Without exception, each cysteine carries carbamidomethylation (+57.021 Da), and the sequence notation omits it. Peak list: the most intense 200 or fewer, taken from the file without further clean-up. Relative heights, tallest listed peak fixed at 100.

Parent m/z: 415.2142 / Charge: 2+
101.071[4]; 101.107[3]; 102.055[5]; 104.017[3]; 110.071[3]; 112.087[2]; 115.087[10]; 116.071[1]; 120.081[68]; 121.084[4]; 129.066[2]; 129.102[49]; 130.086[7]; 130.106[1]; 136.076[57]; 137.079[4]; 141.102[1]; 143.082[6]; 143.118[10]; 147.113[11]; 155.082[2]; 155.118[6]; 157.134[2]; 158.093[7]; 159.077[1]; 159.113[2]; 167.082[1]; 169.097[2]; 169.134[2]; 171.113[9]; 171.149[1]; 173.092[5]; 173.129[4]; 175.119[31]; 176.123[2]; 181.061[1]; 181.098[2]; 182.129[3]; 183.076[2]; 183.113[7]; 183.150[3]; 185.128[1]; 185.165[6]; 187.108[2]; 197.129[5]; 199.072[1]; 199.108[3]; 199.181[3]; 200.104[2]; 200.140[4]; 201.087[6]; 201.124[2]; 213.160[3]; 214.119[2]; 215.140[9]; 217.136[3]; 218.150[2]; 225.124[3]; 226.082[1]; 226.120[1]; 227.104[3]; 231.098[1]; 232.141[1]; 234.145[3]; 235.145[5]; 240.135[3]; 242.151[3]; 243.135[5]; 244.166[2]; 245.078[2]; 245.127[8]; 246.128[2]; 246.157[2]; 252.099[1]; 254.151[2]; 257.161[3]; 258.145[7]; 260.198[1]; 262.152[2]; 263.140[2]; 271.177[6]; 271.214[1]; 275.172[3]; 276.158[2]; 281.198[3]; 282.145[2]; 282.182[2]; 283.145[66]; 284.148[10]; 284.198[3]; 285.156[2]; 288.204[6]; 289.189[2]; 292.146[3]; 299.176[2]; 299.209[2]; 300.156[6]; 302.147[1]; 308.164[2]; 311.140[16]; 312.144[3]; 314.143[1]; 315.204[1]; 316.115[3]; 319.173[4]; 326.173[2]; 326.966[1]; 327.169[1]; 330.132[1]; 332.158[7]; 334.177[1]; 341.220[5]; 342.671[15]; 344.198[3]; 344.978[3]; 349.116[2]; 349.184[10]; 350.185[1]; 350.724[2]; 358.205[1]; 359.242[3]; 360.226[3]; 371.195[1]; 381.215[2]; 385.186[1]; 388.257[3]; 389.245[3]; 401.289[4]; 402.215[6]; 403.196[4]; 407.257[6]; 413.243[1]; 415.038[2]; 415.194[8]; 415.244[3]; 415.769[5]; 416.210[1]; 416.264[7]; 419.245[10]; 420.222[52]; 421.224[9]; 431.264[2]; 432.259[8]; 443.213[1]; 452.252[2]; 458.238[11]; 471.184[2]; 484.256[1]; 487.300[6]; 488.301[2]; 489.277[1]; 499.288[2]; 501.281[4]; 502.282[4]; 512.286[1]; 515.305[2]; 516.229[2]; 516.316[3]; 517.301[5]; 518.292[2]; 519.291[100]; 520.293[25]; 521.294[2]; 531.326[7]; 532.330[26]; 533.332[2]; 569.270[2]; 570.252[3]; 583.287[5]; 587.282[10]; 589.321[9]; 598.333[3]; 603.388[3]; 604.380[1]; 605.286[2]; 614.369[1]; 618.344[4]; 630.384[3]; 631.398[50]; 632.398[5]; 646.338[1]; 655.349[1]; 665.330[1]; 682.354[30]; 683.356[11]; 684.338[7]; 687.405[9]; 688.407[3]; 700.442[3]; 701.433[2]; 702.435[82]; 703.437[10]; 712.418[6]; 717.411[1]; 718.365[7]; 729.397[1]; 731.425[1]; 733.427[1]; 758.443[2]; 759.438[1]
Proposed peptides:
1) FYVASSR - 0.99
Mods: none
Precursor mass error: +1.0 ppm
Explained intensity: 44%
Cleavages seen: 6 of 6
Protein match: Multidrug resistance-associated protein 1 (ABCC1, P33527)
Protein's organism: Homo sapiens
Measured neutral mass: 828.414 Da
Order taken from the database: none
Peak identities:
* 112.09 = imm R-17
* 120.08 = imm F
* 121.08 = imm F isotope
* 136.08 = imm Y
* 137.08 = imm Y isotope
* 143.12 = internal VA-28
* 158.09 = y(1)-17
* 159.08 = internal AS
* 171.11 = internal VA
* 175.12 = y(1)
* 176.12 = y(1) isotope
* 235.15 = internal YV-28
* 240.14 = internal VAS-18
* 245.13 = y(2)-17
* 246.13 = y(2)-17 isotope
* 258.15 = internal VAS
* 262.15 = y(2)
* 263.14 = internal YV
* 283.15 = a(2)
* 284.15 = a(2) isotope
* 311.14 = b(2)
* 312.14 = b(2) isotope
* 332.16 = y(3)-17
* 334.18 = internal YVA
* 349.18 = y(3)
* 350.19 = y(3) isotope
* 402.22 = y(4)-18
* 403.20 = y(4)-17
* 420.22 = y(4)
* 421.22 = y(4) isotope
* 501.28 = y(5)-18
* 519.29 = y(5)
* 520.29 = y(5) isotope
* 521.29 = y(5) 2nd isotope
* 665.33 = y(6)-17
* 682.35 = y(6)
* 683.36 = y(6) isotope

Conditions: Source species: Homo sapiens. Sample details: strain: HEK-293T; material: cells; genotype: Flag-CDK4 overexpression; treatment: anti-Flag immunoprecipitation; time: 48 h after transfection; extract: Flag M2-agarose pull-down, SDS-PAGE. The digestion used trypsin. Recorded with HCD fragmentation (instrument: Orbitrap Fusion Lumos).